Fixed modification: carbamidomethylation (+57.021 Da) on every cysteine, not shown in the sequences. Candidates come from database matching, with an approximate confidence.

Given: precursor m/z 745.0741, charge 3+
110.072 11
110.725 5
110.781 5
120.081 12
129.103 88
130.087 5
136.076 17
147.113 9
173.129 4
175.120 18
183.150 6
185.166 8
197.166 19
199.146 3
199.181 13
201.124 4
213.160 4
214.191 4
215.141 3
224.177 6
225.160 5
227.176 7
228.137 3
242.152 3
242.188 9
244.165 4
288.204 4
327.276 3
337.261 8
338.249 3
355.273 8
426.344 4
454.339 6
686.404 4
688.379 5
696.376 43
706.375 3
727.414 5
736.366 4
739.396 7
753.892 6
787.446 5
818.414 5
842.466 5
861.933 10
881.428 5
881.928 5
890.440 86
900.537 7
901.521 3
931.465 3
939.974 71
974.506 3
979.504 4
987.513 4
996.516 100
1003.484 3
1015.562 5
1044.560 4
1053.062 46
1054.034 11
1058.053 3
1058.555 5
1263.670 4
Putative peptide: KLLVGSEDYGRDLTGVQNLR (prob. 99%)
Mods: none
Formula: C96H161N29O32
Precursor error: +6.4 ppm
Bond coverage: 14 of 19
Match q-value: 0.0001
Protein's organism: Homo sapiens
Measured neutral mass: 2232.200 Da
Stretches of unproven order: Y9-R11, G15-N18
Ions assigned:
110.072 11 unassigned
110.725 5 unassigned
110.781 5 unassigned
120.081 12 unassigned
129.103 88 unassigned
130.087 5 unassigned
136.076 17 Y immonium
147.113 9 unassigned
173.129 4 unassigned
175.120 18 y1
183.150 6 unassigned
185.166 8 internal LV-CO
197.166 19 unassigned
199.146 3 unassigned
199.181 13 internal LL-CO
201.124 4 unassigned
213.160 4 internal LV
214.191 4 a2
215.141 3 internal LT
224.177 6 b2-H2O
225.160 5 b2-NH3
227.176 7 internal LL
228.137 3 internal VQ
242.152 3 unassigned
242.188 9 b2
244.165 4 unassigned
288.204 4 y2
327.276 3 a3
337.261 8 b3-H2O
338.249 3 b3-NH3
355.273 8 b3
426.344 4 a4
454.339 6 b4
686.404 4 y6
688.379 5 unassigned
696.376 43 y12²⁺
706.375 3 unassigned
727.414 5 unassigned
736.366 4 unassigned
739.396 7 prec-NH3³⁺
753.892 6 y13²⁺
787.446 5 y7
818.414 5 y14²⁺
842.466 5 b8
861.933 10 y15²⁺
881.428 5 y16-H2O²⁺
881.928 5 y16-NH3²⁺
890.440 86 y16²⁺
900.537 7 y8
901.521 3 unassigned
931.465 3 y17-NH3²⁺
939.974 71 y17²⁺
974.506 3 unassigned
979.504 4 unassigned
987.513 4 b9-H2O
996.516 100 y18²⁺
1003.484 3 unassigned
1015.562 5 y9
1044.560 4 unassigned
1053.062 46 y19²⁺
1054.034 11 unassigned
1058.053 3 unassigned
1058.555 5 unassigned
1263.670 4 unassigned

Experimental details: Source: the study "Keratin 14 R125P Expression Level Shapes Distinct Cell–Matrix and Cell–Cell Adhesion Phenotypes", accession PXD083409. The sample under study is from Homo sapiens. The sample: material: integrin adhesion complexes from keratinocytes; time: 72 h culture; extract: DTBP-crosslinked integrin adhesion complex isolation, in-gel trypsin digestion. Digested with trypsin. Mass spectrometer: Q Exactive HF.